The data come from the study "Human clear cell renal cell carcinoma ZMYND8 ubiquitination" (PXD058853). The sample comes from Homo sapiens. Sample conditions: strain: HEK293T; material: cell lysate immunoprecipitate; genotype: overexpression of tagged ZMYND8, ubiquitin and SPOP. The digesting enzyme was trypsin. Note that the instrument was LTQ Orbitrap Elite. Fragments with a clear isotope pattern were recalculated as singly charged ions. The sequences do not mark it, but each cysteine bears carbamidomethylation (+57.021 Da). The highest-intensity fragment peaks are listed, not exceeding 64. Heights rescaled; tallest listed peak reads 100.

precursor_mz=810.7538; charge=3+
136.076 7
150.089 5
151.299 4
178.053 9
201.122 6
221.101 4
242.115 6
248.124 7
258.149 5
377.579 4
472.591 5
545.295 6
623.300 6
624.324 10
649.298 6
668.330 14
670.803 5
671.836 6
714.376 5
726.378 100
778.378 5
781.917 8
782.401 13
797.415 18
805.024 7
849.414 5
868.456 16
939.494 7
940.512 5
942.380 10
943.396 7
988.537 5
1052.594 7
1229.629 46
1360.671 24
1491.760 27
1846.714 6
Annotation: {"y6": 726.378, "y7": 797.415, "y8": 868.456, "y9": 939.494, "y10": 1052.594, "b7": 778.378, "b9": 988.537, "b10 2+": 545.295, "b12 2+": 624.324, "b14": 1491.760, "b15 2+": 781.917, "y2-NH3": 258.149, "b12-H2O": 1229.629, "b13-H2O": 1360.671}
Peptide call: VHVQGQEPLTASMLAAAPPQEQK (confidence 90%)
Calculated mass: 2429.2373 Da | Matched intensity: 65% | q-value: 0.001 | Source protein: Polyadenylate-binding protein 4 (PABPC4, Q13310) | Residues: 546-568 | Observed mass: 2429.240 Da | Order not shown by the fragments: V1-E7, P8-L9, A11-S12, P18-K23